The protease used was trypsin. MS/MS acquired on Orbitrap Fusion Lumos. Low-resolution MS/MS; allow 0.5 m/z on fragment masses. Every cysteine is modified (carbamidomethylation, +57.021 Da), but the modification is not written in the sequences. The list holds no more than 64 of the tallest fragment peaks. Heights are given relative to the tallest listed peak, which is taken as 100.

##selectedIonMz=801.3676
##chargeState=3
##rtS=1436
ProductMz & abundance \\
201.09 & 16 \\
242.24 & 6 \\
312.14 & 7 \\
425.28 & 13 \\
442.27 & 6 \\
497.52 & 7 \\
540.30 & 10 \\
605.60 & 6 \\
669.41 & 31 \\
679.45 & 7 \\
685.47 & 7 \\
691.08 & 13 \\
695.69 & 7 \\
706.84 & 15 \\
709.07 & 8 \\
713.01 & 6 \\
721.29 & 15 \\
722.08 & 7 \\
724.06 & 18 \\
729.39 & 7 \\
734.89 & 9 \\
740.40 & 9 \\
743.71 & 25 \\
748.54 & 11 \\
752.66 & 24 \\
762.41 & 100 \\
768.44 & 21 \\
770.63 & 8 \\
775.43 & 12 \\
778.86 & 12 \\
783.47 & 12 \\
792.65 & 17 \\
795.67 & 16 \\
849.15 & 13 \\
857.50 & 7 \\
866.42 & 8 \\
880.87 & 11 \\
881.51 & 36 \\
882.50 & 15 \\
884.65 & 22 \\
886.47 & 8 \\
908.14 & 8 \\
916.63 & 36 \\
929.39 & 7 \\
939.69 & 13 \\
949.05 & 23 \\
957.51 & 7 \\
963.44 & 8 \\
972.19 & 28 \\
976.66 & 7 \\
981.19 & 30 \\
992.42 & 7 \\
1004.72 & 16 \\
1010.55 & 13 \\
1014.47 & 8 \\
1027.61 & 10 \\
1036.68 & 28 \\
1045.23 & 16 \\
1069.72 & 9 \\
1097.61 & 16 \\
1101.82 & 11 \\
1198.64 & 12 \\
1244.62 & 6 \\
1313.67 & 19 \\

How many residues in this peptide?
It contains 21 residues.

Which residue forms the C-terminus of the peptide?
Residue: arginine (R).

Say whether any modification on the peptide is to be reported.
Yes, it bears oxidation on M8.

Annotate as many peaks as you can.
312.14 y2, 425.28 y3, 540.30 y4, 669.41 y5, 768.44 y6, 882.50 y7, 1010.55 y8, 1097.61 y9, 1198.64 y10, 1313.67 y11, 721.29 y12²⁺, 778.86 y13²⁺, 880.87 y15²⁺, 916.63 y16²⁺, 981.19 y17²⁺, 1045.23 y18²⁺, 1101.82 y19²⁺, 734.89 y19³⁺, 201.09 b2, 442.27 b4, 743.71 b20³⁺, 972.19 y17-H2O²⁺, 795.67 prec-H2O³⁺

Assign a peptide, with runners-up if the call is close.
EALQEAGM(ox)DKDTSQNVEDIHR
Est. probability: 0.99

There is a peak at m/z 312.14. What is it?
The ion observed at m/z 312.14 is y2. It represents the last 2 residues (HR), charge 1+.

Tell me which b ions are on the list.
b2, b4 and b20.

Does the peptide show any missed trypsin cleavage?
1 in total, after K10.